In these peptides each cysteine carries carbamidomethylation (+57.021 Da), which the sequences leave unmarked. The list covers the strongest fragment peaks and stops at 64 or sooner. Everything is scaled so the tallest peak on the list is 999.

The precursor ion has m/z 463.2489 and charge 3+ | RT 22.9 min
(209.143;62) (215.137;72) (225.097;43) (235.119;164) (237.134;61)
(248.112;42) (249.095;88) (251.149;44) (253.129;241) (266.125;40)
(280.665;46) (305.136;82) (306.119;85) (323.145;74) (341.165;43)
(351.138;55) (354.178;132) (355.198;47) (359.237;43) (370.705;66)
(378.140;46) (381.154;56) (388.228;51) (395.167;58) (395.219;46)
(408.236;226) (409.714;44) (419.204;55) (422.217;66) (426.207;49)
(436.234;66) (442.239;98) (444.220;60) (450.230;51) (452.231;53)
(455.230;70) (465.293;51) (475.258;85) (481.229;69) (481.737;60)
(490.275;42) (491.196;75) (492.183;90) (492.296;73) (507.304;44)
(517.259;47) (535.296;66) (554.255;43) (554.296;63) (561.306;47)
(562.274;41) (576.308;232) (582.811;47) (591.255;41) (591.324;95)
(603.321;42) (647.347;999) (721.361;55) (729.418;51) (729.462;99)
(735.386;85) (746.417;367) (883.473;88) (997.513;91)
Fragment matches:
253.13: y2 +PH
354.18: y3 +T
554.30: y5 +TV
517.26: y9^2+
492.30: b4
735.39: b6 +EN
235.12: y2-H2O
603.32: b5-H2O
Proposed sequence: LIQHENVTVTPH - 0.90
Mass error: -0.5 ppm | Matched intensity: 15% | Source protein: D-3-phosphoglycerate dehydrogenase 2, chloroplastic (PGDH2, O04130) | Protein positions: 349-360 | Taxon: Arabidopsis thaliana | Termini: one end was not made by the enzyme | Order taken from the database: L1-Q3, E5-N6, T8-V9, P11-H12

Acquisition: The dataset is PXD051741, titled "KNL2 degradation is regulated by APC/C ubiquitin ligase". Species of origin: Arabidopsis thaliana. Conditions of this sample: extract: IgG bead affinity purification, in-gel tryptic digest. Digestion was done with trypsin. Analysis was carried out on maXis.